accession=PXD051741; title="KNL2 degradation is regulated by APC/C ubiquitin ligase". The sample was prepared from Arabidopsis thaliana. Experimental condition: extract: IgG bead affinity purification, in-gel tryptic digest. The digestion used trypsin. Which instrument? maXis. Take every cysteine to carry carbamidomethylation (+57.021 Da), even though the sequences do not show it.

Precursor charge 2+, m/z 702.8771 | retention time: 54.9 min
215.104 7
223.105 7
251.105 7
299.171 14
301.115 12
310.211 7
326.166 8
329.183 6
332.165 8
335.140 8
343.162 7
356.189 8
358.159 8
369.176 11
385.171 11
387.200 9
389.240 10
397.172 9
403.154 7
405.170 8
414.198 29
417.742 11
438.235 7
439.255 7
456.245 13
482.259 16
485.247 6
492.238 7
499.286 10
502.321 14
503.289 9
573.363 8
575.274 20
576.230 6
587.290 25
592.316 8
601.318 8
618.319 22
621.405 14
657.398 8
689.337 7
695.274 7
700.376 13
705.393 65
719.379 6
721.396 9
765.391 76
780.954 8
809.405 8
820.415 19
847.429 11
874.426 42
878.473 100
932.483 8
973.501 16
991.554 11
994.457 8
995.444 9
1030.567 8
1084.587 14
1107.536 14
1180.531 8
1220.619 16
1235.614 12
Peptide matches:
- LANDILFDSLQR (prob. 0.99)
Theoretical neutral mass: 1403.7409 Da; Mass error: -0.9 ppm; Matched intensity: 35%; Bond coverage: 7 of 11; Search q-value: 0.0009; From protein: SUPPRESSOR-OF-WHITE-APRICOT/SURP RNA-binding domain containing protein 1 (SWAP1, O49570); Residues: 329-340; Precursor neutral mass: 1403.740 Da; Termini: one end was not made by the enzyme; Residues the ladder does not order: L1-A2, S9-R12
Fragment annotation: 878.473 is y7; 765.391 is y6; 414.198 is b4; 618.319 is y5; 1220.619 is y10; 299.171 is b3; 456.245 is NDIL internal; 301.115 is AND internal; 991.554 is y8; 397.172 is b4-NH3; 503.289 is y4; 343.162 is NDI internal; 329.183 is SLQ internal